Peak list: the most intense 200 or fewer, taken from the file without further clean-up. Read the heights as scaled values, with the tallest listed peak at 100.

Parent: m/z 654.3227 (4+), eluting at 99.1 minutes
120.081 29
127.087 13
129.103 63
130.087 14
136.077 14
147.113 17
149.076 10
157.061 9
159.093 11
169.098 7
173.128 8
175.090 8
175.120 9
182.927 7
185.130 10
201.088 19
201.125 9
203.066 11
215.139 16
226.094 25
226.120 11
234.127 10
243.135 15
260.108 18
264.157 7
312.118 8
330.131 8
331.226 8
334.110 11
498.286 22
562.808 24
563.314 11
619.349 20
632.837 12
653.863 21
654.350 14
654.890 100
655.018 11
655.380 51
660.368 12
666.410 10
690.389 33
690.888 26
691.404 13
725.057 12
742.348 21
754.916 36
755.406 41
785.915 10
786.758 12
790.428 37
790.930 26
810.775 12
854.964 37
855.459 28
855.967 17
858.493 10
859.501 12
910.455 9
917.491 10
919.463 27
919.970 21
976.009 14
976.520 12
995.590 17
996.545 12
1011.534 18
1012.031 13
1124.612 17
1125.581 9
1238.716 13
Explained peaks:
175.120: y1 +R
498.286: y8++
1124.612: y9 +E
562.808: y9++
619.349: y10++ +L
690.389: y12++ +AA
754.916: y13++ +E
790.428: y14++ +A
919.463: y16++ +EE
976.009: y17++ +L
1011.534: y18++ +A
203.066: b2 +SD
334.110: b3 +M
910.455: y16-H2O++
312.118: EEA-H2O internal
330.131: EEA internal
563.314: y9++ M+1
690.888: y12++ M+1
790.930: y14++ M+1
919.970: y16++ M+1
1012.031: y18++ M+1
Call: SDMQMALEEAEAALEHEEAKILR
Estimated confidence: near certain
Theoretical neutral mass: 2613.2415 Da | Error: +7.7 ppm | Share of listed intensity explained: 31% | Cleavages seen: 12 of 22 | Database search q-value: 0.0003 | Neutral mass: 2613.262 Da | Order not fixed by the main ion series: S1-D2, Q4-M5, H16-L22

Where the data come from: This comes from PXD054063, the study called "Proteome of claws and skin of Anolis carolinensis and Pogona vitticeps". Species listed for the study: Anolis carolinensis and Pogona vitticeps. Tissue lysed in urea/thiourea/CHAPSO/DTT at 70 °C, homogenized, reduced, alkylated, SP3 bead cleanup, trypsin/LysC digestion, SPE; nano-LC Ultimate 3000 with Orbitrap Exploris 480 and FAIMS. Digestion: trypsin. The instrument in this experiment was Orbitrap Exploris 480; ions were fragmented by HCD.